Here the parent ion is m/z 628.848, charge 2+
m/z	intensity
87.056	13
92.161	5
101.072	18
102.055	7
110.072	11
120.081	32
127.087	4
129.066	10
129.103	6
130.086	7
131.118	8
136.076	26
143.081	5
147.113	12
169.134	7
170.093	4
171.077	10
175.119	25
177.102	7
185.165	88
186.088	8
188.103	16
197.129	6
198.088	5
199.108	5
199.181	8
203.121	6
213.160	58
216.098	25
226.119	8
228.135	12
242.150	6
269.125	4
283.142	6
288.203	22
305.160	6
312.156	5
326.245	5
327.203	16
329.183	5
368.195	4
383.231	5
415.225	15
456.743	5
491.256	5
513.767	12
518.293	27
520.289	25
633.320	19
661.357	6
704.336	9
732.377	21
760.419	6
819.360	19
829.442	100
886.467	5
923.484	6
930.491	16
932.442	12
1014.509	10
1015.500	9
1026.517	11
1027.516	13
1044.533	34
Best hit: VLNTPVDTEIR - 0.99
Mods: none
Formula: C54H93N15O19
Monoisotopic mass: 1255.6772 Da
Intensity explained: 61%
Cleavages seen: 7 of 10
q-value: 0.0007
Measured neutral mass: 1255.681 Da
Peptide ends: one end was not made by the enzyme
Matched peaks: N immonium 87.056, E immonium 102.055, int PV-CO 169.134, y_1+ 175.119, a_2+ 185.165, int NT-CO 188.103, int PV 197.129, int NT-H2O 198.088, int TP 199.108, b_2+ 213.160, int NT 216.098, int LN 228.135, y_2+ 288.203, int PVD 312.156, b_3+ 327.203, int LNT 329.183, y_7++ 415.225, y_8-H2O++ 456.743, y_9-H2O++ 513.767, y_4+ 518.293, y_5+ 633.320, y_7+ 829.442, y_8+ 930.491, y_9-H2O+ 1026.517, y_9-H2O+ iso1 1027.516, y_9+ 1044.533

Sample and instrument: Apparently 1 µg total protein injected on a Q Exactive with a 12 cm column at room temperature; acetic acid may have been used in extraction. The proteins had been digested by trypsin. Fragmentation | HCD.